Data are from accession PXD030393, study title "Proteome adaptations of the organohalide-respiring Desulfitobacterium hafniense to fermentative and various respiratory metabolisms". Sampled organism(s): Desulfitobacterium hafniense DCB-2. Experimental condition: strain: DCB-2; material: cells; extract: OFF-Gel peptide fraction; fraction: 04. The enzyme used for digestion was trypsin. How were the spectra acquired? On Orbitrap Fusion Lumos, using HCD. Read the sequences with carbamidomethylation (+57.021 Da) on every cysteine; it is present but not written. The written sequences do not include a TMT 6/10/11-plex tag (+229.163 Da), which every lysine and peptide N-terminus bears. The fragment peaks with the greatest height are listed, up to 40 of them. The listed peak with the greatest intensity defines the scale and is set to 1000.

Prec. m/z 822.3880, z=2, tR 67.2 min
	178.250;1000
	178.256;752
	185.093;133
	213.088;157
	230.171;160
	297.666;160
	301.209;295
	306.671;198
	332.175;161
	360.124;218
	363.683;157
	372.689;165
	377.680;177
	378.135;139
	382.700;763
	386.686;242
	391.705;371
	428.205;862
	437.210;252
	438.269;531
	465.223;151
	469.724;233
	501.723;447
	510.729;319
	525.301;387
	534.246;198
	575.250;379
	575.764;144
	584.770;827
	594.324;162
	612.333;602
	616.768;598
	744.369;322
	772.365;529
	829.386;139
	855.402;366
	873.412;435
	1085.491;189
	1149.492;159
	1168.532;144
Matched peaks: {"301.209": "b1+ +A", "438.269": "b2+ +H", "525.301": "b3+ +S", "612.333": "b4+ +S", "772.365": "b5+ +C", "873.412": "b6+ +T", "437.210": "b6++", "510.729": "b7++ +M[Oxidation]", "1149.492": "b8+ +E", "575.250": "b8++", "594.324": "b4-H2O+", "855.402": "b6-H2O+", "428.205": "b6-H2O++", "501.723": "b7-H2O++", "1085.491": "b8-CH4SO+", "616.768": "b9-H2O++", "744.369": "a5+", "360.124": "int TM[Oxidation]E-H2O", "378.135": "int TM[Oxidation]E", "230.171": "cleaved tag"}
Suggested sequence: AHSSCTM[Oxidation]ETVLY
Confidence: confident
Could also be: -
Mass error: +4.9 ppm | Source protein: Methyltransferase FkbM family (Dhaf_4174, B8FTU0) | Location: 366-377 | Precursor neutral mass: 1642.761 Da | Residues whose order the peaks leave open: T9-Y12